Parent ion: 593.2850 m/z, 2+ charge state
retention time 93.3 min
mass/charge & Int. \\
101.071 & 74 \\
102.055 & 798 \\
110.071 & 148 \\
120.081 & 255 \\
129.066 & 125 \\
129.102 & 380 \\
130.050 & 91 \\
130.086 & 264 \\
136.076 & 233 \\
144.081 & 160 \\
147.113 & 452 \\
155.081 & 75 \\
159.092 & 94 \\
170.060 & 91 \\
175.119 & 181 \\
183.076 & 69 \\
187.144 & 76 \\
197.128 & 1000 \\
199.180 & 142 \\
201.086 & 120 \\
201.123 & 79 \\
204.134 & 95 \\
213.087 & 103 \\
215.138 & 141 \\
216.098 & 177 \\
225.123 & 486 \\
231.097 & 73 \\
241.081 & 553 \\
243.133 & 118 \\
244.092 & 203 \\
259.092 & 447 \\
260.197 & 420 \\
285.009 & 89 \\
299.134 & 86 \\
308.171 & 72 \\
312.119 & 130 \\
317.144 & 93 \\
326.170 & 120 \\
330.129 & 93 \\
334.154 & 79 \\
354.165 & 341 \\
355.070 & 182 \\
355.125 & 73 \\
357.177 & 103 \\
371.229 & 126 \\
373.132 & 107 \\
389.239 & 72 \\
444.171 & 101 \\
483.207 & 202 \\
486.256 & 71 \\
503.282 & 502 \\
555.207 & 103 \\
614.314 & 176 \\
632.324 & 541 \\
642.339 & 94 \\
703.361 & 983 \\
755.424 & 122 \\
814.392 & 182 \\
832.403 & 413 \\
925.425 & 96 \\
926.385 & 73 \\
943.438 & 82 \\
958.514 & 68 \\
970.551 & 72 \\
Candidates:
#1 (pyro)-QLEEAENELK (near certain)
Modifications: cyclisation to pyroglutamate on the N-terminus | Calculated monoisotopic mass: 1184.5561 Da | Cleavages seen: 8 of 9 | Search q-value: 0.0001 | Source protein: Laminin subunit gamma-1 (Lamc1, P02468) | Position in protein: 1465-1474 | Taxon: Mus musculus | Residues the ladder does not order: Q1-L2
Explained peaks: 101.071: Q immonium | 102.055: E immonium | 129.102: y1-H2O | 130.086: y1-NH3 | 147.113: y1 | 183.076: internal-EA-H2O | 197.128: a2 | 201.086: internal-EA | 215.138: internal-LE-CO | 216.098: internal-EN-CO | 225.123: b2 | 231.097: internal-EE-CO | 241.081: internal-EE-H2O | 243.133: internal-LE | 244.092: internal-EN | 259.092: internal-EE | 260.197: y2 | 312.119: internal-EEA-H2O | 326.170: a3 | 330.129: internal-EEA | 354.165: b3 | 357.177: internal-NEL | 371.229: y3-H2O | 389.239: y3 | 444.171: internal-EAEN | 483.207: b4 | 486.256: y4-NH3 | 503.282: y4 | 614.314: y5-H2O | 632.324: y5 | 703.361: y6 | 814.392: y7-H2O | 832.403: y7 | 943.438: y8-H2O

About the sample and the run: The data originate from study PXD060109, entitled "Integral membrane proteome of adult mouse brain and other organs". organism=Mus musculus. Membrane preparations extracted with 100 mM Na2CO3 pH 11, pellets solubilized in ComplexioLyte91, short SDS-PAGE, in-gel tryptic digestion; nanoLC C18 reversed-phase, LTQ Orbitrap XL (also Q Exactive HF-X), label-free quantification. Digest: trypsin.